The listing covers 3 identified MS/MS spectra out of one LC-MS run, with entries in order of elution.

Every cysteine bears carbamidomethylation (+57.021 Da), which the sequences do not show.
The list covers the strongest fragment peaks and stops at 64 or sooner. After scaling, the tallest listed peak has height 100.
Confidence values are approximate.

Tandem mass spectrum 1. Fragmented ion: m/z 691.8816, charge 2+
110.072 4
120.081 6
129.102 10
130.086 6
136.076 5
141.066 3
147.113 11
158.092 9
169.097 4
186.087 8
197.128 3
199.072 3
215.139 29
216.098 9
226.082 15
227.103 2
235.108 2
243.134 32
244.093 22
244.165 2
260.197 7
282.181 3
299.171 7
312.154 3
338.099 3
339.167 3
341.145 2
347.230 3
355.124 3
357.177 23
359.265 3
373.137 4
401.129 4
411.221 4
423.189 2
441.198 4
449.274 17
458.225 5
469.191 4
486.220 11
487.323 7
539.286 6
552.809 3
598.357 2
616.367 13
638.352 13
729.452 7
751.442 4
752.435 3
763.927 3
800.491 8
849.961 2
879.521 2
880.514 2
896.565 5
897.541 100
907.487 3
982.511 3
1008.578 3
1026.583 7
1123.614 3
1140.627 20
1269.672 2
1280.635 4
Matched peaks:
147.113	y1
260.197	y2
359.265	y3
487.323	y4
616.367	y5
729.452	y6
800.491	y7
897.541	y8
449.274	y8++
1026.583	y9
1140.627	y10
1269.672	y11
243.134	b2
357.177	b3
486.220	b4
129.102	y1-H2O
130.086	y1-NH3
880.514	y8-NH3
1008.578	y9-H2O
339.167	b3-H2O
469.191	b4-NH3
215.139	a2
458.225	a4
169.097	internal-PA
216.098	internal-EN-CO
226.082	internal-EN-H2O
227.103	internal-EP
244.093	internal-EN
282.181	internal-PAI
341.145	internal-NEP
355.124	internal-ENE-H2O
373.137	internal-ENE
411.221	internal-EPAI
539.286	internal-PAIQ(deam)Q
638.352	internal-PAIQ(deam)QV
Match: LENEPAIQ(deam)QVLK [almost certain]
PTMs: deamidation on Q8; Mass error: +2.4 ppm; Neutral mass: 1381.749 Da; Order taken from the database: none

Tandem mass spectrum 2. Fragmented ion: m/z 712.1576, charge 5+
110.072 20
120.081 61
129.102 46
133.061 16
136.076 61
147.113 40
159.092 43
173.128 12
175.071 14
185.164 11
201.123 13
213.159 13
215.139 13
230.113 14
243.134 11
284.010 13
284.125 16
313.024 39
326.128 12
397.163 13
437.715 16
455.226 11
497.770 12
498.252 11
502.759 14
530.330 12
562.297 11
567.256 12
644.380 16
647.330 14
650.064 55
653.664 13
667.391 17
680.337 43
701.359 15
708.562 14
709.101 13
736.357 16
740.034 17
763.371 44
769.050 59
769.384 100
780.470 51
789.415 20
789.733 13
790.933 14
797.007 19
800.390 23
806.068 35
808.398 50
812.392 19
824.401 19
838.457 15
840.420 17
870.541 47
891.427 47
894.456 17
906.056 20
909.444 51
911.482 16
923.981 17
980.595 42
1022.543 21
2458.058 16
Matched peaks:
147.113	y1
530.330	y5
667.391	y6
780.470	y7
980.595	y9
790.933	y14++
923.981	y16++
740.034	y20+++
769.050	y21+++
567.256	b5
284.125	b5++
680.337	b6
808.398	b7
909.444	b8
455.226	b8++
1022.543	b9
562.297	b10++
129.102	y1-H2O
201.123	y2-NH3
891.427	b8-H2O
502.759	b9-H2O++
175.071	a2
708.562	prec-NH3^5
185.164	internal-VI-CO
213.159	internal-VI
215.139	internal-TL
230.113	internal-QT
110.072	H immonium
159.092	W immonium
769.384	y21+++ isotope
Match: DSVQHLQTLTQSGADQHEAWNQTTVIHLQAAK with an M+1 precursor [highly likely]
PTMs: none; Neutral mass: 3555.752 Da (M+1 peak); Order taken from the database: D1-H5, G13-Q16, H17-E18, A19-T23, T24-V25, L28-A31

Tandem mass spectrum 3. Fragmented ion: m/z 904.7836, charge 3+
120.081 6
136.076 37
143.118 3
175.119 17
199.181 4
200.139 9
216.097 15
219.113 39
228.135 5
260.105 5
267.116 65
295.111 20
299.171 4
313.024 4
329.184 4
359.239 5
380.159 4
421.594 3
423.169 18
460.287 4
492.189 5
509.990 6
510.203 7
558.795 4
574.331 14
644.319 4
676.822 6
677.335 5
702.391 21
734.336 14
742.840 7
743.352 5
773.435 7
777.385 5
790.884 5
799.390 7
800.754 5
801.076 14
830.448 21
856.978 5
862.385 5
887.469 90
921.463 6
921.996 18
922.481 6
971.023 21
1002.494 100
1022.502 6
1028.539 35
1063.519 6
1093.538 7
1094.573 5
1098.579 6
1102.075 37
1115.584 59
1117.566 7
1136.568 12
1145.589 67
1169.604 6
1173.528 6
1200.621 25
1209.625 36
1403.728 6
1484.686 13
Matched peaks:
175.119	y1
359.239	y3
460.287	y4
574.331	y5
702.391	y6
773.435	y7
830.448	y8
887.469	y9
1002.494	y10
1115.584	y11
856.978	y16++
971.023	y18++
1028.539	y19++
1102.075	y20++
1145.589	y21++
1209.625	y22++
295.111	b2
423.169	b3
510.203	b4
1484.686	b12
742.840	b12++
799.390	b13++
1200.621	y22-H2O++
492.189	b4-H2O
676.822	b11-H2O++
734.336	b12-NH3++
790.884	b13-NH3++
267.116	a2
200.139	internal-NI-CO
216.097	internal-QS
228.135	internal-NI
260.105	internal-MQ
329.184	internal-LTN
120.081	F immonium
136.076	Y immonium
Match: YMQSFDVERLTNILDGGAQNTALR [almost certain]
PTMs: none; Mass error: -1.7 ppm; Neutral mass: 2711.329 Da; Order taken from the database: Y1-M2, V7-E8, R9-N12, A22-L23

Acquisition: The biological material was derived from Homo sapiens. The sample was digested using trypsin. Spectra were acquired by HCD fragmentation.